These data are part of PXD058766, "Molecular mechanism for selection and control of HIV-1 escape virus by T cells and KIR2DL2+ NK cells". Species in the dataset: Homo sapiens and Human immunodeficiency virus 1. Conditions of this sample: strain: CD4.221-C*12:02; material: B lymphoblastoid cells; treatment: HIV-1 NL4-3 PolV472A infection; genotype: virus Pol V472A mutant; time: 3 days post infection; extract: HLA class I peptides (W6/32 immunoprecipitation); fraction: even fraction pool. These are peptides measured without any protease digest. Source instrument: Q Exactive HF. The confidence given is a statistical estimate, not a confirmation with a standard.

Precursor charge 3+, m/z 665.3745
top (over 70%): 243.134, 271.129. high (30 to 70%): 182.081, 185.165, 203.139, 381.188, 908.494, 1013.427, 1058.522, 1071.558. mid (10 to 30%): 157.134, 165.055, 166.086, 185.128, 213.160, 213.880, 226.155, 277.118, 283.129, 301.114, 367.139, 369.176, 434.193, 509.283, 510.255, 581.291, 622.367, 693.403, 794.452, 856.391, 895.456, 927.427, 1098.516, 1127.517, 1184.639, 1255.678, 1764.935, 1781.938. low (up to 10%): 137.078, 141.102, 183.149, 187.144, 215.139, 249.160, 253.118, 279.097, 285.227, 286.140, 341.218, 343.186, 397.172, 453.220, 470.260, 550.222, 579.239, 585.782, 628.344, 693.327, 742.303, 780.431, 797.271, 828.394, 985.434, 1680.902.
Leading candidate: IVQGDILALYNTALKPGHA, probability 0.99
Chemical formula: C91H148N24O26 | Theoretical neutral mass: 1993.0997 Da | Error: +1.0 ppm | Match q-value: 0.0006 | Protein match: Glycosyltransferase 8 domain-containing protein 1 (GLT8D1, Q68CQ7) | Protein positions: 175-193 | Neutral mass: 1993.102 Da | Order taken from the database: I1-V2, G4-L7, P16-A19
Explained peaks: 185.17 [a2]; 381.19 [y4]; 1071.56 [y10]; 908.49 [y9]; 1184.64 [y11]; 509.28 [y5]; 1255.68 [y12]; 794.45 [y8]; 213.16 [b2]; 693.40 [y7]; 1781.94 [y17]; 622.37 [y6]; 1764.94 [y17-NH3]; 301.11 [internal-QGD]; 286.14 [internal-GDI]; 628.34 [y12++]; 341.22 [b3]